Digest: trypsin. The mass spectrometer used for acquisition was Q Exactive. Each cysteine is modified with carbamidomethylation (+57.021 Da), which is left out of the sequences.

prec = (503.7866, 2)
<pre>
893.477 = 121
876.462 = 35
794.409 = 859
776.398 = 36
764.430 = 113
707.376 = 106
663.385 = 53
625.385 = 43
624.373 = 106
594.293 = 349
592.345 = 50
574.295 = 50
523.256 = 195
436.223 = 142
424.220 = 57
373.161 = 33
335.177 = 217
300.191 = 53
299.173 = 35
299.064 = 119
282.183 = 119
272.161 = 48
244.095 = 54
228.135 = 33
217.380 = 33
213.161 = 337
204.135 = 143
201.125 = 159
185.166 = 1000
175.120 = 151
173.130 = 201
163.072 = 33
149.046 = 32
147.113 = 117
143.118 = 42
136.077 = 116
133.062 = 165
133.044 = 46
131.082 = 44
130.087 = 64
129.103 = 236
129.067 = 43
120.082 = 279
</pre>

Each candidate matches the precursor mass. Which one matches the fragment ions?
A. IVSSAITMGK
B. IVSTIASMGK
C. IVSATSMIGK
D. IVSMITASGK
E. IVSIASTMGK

E
Series b and y, matched ions: 9 for A, 8 for B, 7 for C, 7 for D and 11 for E.

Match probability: 0.99
Fragment assignments:
* 129.103 = y(1)-18
* 130.087 = y(1)-17
* 147.113 = y(1)
* 173.130 = internal SI-28
* 185.166 = a(2)
* 201.125 = internal SI
* 204.135 = y(2)
* 213.161 = b(2)
* 272.161 = internal SIA
* 282.183 = b(3)-18
* 300.191 = b(3)
* 335.177 = y(3)
* 436.223 = y(4)
* 523.256 = y(5)
* 594.293 = y(6)
* 707.376 = y(7)
* 776.398 = y(8)-18
* 794.409 = y(8)
* 893.477 = y(9)